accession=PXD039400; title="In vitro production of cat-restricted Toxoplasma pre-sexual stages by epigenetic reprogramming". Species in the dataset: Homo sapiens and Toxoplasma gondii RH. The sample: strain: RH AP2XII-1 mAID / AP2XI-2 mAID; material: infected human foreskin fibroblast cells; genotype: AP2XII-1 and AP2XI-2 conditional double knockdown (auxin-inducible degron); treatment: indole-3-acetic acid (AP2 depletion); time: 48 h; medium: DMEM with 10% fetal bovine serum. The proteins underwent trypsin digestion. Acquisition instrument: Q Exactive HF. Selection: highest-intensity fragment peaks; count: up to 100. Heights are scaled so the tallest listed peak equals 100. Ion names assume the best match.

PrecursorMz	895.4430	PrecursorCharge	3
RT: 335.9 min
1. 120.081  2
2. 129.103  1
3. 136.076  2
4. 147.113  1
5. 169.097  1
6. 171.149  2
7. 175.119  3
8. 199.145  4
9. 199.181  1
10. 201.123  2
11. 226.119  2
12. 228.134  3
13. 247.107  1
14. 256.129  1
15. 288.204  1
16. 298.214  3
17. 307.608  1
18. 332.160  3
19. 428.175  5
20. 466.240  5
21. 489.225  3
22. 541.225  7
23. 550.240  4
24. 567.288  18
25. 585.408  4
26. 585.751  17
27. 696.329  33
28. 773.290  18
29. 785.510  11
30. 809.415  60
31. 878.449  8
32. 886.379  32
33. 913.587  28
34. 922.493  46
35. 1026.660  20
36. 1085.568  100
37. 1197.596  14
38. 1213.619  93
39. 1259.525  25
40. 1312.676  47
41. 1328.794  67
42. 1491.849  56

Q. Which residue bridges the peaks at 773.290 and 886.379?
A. The spacing comes out at 113.089. That corresponds to leucine or isoleucine (L/I), residue mass 113.084.

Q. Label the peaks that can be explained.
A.
  1085.568 y8
  1213.619 y9
  809.415 y6
  1312.676 y10
  922.493 y7
  696.329 y5
  886.379 b8
  1259.525 b13
  773.290 b7
  567.288 y4
  466.240 y3
  428.175 b4
  175.119 y1
  228.134 int VQ
  136.076 imm(Y)

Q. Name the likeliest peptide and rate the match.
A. DPNTDTEIGSSAAIVQYLLETYQR
Certainty: 99%
Close rivals: -
Likely co-fragmented peptide: VVVYSNTIQSIIAIIR [z=2] - b2 199.145, y2 288.204, b3 298.214, y5 585.408, y8 913.587, y9 1026.660, y12 1328.794, y13 1491.849